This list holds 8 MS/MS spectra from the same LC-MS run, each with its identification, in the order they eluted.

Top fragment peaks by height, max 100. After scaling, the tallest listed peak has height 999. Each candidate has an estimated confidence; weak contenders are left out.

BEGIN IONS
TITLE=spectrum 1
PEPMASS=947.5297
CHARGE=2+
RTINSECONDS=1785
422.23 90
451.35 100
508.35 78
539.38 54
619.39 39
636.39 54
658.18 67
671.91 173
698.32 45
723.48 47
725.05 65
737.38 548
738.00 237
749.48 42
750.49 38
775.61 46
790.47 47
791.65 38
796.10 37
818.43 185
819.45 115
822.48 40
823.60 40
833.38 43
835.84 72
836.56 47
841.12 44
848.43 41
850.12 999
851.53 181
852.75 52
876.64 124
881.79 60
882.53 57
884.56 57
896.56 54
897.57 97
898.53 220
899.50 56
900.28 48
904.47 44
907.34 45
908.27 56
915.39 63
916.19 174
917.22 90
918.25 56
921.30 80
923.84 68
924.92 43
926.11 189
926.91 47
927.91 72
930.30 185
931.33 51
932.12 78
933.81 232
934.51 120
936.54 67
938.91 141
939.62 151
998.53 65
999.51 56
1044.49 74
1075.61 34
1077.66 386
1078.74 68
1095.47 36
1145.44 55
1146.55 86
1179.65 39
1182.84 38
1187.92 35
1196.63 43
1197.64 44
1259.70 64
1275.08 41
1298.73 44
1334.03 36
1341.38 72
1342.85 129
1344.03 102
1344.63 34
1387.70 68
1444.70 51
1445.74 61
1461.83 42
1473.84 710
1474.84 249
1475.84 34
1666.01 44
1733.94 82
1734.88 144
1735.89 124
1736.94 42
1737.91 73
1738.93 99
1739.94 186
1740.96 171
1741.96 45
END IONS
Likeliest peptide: [TMTpro]-EYTSNVFLQGK[TMTpro], high, 90%
Modifications: a TMTpro tag on the N-terminus and a TMTpro tag on K11
Intensity explained: 7%
Bond coverage: 6 of 10
Explained peaks: y(1)+ = 451.35, y(2)+ = 508.35, y(3)-NH3+ = 619.39, y(3)+ = 636.39, b(3)+ = 698.32, y(4)+ = 749.48, b(5)-NH3+ = 882.53, y(5)+ = 896.56, b(6)+ = 998.53, b(7)+ = 1145.44, y(8)-NH3+ = 1179.65, y(8)+ = 1196.63

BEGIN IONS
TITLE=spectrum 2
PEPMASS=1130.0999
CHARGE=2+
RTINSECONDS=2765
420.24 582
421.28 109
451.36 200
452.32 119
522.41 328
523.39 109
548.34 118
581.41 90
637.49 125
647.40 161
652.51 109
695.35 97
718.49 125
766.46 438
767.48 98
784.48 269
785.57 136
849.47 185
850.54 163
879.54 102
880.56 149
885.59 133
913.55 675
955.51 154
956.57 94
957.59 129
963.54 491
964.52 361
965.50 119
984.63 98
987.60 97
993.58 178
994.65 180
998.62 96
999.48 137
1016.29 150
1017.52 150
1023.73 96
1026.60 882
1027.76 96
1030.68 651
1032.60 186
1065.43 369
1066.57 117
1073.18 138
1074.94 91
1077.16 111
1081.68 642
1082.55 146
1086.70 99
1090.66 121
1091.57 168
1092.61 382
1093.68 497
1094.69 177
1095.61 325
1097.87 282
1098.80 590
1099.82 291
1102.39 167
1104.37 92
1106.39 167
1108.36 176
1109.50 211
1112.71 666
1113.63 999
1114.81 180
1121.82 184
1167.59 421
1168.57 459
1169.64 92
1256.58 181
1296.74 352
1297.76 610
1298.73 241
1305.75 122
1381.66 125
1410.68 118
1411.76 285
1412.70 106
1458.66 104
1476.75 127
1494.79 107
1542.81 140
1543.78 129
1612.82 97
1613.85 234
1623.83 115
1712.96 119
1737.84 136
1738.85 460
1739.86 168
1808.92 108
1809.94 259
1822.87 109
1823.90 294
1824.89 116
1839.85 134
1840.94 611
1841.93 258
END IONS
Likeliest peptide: [TMTpro]-FSGAVLNVPDTSDNSK[TMTpro], high, 90%
Modifications: a TMTpro tag on the N-terminus and a TMTpro tag on K16
Intensity explained: 10%
Bond coverage: 7 of 15
Explained peaks: y(1)+ = 451.36, y(3)+ = 652.51, b(5)+ = 766.46, b(6)+ = 879.54, y(6)+ = 955.51, y(6)+ isotope = 956.57, b(7)+ = 993.58, b(8)+ = 1092.61, y(8)+ = 1167.59, y(11)-NH3+ = 1476.75, b(15)+ = 1808.92

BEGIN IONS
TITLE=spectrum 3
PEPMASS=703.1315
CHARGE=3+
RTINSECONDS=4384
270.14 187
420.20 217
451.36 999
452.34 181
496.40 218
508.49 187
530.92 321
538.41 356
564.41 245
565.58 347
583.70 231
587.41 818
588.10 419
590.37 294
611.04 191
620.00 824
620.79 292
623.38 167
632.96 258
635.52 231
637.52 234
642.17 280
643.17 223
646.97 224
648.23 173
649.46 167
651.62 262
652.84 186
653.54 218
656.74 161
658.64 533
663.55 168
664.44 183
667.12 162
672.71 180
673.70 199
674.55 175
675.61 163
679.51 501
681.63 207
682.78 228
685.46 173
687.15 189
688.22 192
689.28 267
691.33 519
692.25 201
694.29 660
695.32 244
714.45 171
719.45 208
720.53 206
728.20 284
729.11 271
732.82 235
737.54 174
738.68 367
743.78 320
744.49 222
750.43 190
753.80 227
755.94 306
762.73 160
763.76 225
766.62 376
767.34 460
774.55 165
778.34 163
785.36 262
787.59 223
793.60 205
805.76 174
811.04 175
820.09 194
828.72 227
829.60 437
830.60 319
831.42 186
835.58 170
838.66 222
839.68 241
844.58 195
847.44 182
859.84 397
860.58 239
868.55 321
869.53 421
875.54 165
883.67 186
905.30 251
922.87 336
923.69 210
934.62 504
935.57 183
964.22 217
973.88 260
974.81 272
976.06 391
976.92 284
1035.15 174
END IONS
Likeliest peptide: [TMTpro]-K[TMTpro]PILLPSWIK[TMTpro], high, 90%
Modifications: a TMTpro tag on the N-terminus, a TMTpro tag on K1 and a TMTpro tag on K10
Intensity explained: 16%
Bond coverage: 7 of 9
Explained peaks: y(1)+ = 451.36, y(1)+ isotope = 452.34, b(4)++ = 530.92, y(2)+ = 564.41, b(5)++ = 587.41, y(8)++ = 637.52, b(7)++ = 679.51, b(1)+ = 737.54, y(3)+ = 750.43, y(5)+ = 934.62, y(5)+ isotope = 935.57

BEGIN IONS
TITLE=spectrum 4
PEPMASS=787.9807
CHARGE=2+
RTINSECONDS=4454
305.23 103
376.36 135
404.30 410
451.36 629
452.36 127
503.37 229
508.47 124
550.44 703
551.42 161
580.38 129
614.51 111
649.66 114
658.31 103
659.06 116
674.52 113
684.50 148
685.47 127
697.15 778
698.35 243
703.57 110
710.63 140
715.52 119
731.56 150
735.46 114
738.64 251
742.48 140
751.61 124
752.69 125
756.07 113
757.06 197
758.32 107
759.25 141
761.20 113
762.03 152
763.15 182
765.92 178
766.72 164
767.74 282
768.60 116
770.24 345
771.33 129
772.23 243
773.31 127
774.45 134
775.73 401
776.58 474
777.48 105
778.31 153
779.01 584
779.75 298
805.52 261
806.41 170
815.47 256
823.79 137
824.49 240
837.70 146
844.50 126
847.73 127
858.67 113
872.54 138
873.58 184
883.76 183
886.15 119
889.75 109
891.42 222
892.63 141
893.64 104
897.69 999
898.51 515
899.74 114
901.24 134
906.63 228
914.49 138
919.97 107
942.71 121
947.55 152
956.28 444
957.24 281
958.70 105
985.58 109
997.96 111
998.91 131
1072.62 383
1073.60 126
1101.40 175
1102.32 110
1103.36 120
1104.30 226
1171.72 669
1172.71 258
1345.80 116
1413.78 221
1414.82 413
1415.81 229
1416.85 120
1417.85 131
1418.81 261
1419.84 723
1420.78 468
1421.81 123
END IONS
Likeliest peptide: [TMTpro]-VVSLSTPIIWR, very high, 99%
Modifications: a TMTpro tag on the N-terminus
Intensity explained: 17%
Bond coverage: 5 of 10
Explained peaks: a(1)+ = 376.36, b(1)+ = 404.30, b(2)+ = 503.37, y(5)+ = 684.50, b(4)+ = 703.57, prec-H2O++ = 779.01, y(7)+ = 872.54, b(6)-H2O+ = 873.58, b(6)+ = 891.42, y(8)+ = 985.58, y(9)+ = 1072.62, y(9)+ isotope = 1073.60, y(10)+ = 1171.72, y(10)+ isotope = 1172.71

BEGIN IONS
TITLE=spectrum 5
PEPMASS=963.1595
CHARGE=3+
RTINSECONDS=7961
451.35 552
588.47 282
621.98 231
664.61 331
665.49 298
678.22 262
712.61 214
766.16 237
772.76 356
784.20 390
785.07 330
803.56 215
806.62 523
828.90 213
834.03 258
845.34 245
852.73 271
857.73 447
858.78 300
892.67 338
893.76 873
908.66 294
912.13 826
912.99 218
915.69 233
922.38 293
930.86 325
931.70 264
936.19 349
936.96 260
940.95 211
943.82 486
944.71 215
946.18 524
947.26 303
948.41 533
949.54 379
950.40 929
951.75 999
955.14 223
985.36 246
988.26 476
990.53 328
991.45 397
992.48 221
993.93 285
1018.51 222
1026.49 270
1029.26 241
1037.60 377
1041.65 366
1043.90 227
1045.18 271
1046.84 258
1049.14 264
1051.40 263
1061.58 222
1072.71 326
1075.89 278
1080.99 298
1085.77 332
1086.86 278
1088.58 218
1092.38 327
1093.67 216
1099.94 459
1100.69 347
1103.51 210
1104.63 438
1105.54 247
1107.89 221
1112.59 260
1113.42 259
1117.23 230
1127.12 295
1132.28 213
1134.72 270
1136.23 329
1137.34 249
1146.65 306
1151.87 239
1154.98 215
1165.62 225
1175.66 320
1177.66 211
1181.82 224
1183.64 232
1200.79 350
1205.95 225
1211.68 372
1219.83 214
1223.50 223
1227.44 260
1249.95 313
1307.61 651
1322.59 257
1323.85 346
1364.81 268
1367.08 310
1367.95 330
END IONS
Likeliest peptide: [TMTpro]-AAFAHFPELYDFALSNVAEVDTR, high, 90%
Modifications: a TMTpro tag on the N-terminus
Intensity explained: 7%
Bond coverage: 7 of 22
Explained peaks: b(11)++ = 784.20, b(12)++ = 857.73, y(9)+ = 990.53, y(18)++ = 1043.90, b(17)++ = 1099.94, y(10)+ = 1103.51, b(8)+ = 1175.66

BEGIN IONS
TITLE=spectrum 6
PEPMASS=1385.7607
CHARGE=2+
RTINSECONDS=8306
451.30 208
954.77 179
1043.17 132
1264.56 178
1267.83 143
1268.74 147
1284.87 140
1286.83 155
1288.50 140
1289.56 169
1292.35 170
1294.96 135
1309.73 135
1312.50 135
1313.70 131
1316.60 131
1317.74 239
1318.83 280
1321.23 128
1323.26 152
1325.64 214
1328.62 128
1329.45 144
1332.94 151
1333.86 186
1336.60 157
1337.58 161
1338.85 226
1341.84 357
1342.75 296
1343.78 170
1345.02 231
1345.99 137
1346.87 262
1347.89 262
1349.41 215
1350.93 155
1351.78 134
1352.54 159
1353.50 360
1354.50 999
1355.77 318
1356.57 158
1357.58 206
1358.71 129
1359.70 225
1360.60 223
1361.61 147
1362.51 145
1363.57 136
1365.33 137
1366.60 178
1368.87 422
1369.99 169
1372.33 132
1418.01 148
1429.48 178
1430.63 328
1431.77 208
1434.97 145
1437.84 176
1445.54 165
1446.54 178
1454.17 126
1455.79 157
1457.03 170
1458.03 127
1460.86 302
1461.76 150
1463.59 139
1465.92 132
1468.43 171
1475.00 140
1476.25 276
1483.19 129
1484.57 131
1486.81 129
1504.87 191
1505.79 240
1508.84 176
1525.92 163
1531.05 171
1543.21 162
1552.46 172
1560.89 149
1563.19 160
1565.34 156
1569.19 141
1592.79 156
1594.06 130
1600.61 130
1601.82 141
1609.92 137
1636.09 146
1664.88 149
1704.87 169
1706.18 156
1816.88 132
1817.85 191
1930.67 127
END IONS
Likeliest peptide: [TMTpro]-LFTFQFNNLGNTDINYIK[TMTpro], high, 90%
Modifications: a TMTpro tag on the N-terminus and a TMTpro tag on K18
Intensity explained: 10%
Bond coverage: 5 of 17
Explained peaks: y(1)+ = 451.30, y(5)+ = 954.77, y(8)+ = 1284.87, b(8)+ = 1316.60, y(9)+ = 1341.84, y(9)+ isotope = 1342.75, y(10)-NH3+ = 1437.84, b(10)+ = 1486.81, y(12)-H2O+ = 1664.88, b(13)+ = 1816.88

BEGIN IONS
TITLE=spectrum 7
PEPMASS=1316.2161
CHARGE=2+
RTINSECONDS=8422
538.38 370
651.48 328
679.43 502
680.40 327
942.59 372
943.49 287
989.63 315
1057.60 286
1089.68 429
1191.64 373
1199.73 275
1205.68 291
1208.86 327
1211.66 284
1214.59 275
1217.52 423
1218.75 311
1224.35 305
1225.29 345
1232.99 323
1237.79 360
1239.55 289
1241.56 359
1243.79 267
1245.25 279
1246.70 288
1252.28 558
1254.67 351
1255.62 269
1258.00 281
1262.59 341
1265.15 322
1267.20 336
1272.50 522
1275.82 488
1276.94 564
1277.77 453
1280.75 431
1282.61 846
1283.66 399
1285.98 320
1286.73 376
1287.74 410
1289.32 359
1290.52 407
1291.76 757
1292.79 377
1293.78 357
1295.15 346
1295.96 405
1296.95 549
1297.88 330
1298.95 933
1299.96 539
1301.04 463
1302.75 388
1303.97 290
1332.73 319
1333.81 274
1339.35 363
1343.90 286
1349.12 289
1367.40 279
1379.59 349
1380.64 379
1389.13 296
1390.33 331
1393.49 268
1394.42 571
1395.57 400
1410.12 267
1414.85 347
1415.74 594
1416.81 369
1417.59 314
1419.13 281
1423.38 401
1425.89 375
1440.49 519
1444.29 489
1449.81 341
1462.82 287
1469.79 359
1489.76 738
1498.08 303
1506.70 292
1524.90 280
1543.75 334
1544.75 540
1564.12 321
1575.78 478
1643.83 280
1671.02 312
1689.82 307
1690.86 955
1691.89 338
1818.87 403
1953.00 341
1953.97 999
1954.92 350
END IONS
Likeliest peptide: [TMTpro]-VFGAPNVVEDEIDQYLSK[TMTpro], high, 90%
Modifications: a TMTpro tag on the N-terminus and a TMTpro tag on K18
Intensity explained: 12%
Bond coverage: 9 of 17
Explained peaks: y(2)+ = 538.38, y(3)+ = 651.48, b(4)+ = 679.43, y(5)+ = 942.59, y(5)+ isotope = 943.49, b(7)+ = 989.63, y(6)+ = 1057.60, b(9)-H2O+ = 1199.73, b(10)+ = 1332.73, b(10)+ isotope = 1333.81, y(9)+ = 1414.85, y(10)+ = 1543.75, b(13)+ = 1689.82, y(14)+ = 1953.00

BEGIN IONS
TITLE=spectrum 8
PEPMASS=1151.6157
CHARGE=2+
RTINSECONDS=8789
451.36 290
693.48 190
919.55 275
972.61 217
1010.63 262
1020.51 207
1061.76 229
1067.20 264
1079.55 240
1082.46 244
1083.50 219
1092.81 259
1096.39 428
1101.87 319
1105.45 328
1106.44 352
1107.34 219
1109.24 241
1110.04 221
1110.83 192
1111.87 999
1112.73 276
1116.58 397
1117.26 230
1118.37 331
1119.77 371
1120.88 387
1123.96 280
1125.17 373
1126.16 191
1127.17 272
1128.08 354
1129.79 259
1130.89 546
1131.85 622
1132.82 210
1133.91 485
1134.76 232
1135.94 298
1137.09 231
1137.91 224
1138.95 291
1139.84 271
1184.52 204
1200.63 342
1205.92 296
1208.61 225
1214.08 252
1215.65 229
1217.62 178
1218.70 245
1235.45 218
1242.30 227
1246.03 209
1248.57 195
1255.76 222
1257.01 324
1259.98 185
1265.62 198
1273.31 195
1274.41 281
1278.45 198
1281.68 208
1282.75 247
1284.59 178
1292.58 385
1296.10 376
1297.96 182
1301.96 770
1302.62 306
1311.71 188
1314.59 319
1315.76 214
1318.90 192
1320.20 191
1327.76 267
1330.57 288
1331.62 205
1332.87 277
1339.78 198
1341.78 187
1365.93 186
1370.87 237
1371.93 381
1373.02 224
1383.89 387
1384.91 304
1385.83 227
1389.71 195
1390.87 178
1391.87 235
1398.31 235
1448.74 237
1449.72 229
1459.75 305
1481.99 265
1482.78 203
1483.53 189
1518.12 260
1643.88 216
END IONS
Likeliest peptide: [TMTpro]-AGLLALEFYTPEAFNWR, high, 90%
Modifications: a TMTpro tag on the N-terminus
Intensity explained: 12%
Bond coverage: 7 of 16
Explained peaks: y(5)+ = 693.48, y(7)+ = 919.55, b(7)+ = 972.61, y(8)+ = 1020.51, b(8)+ = 1119.77, b(9)+ = 1282.75, y(10)+ = 1330.57, y(10)+ isotope = 1331.62, b(10)-H2O+ = 1365.93, b(10)+ = 1383.89, b(10)+ isotope = 1384.91, y(11)+ = 1459.75, y(13)+ = 1643.88

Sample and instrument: The sample derives from Homo sapiens. The sample: strain: HEK293T; material: cultured cells; extract: AHA-labelled newly synthesized proteins, streptavidin enrichment. Digested with trypsin. Measured on Orbitrap Fusion Lumos (CID). MS2 resolution: low (0.5 m/z tolerance).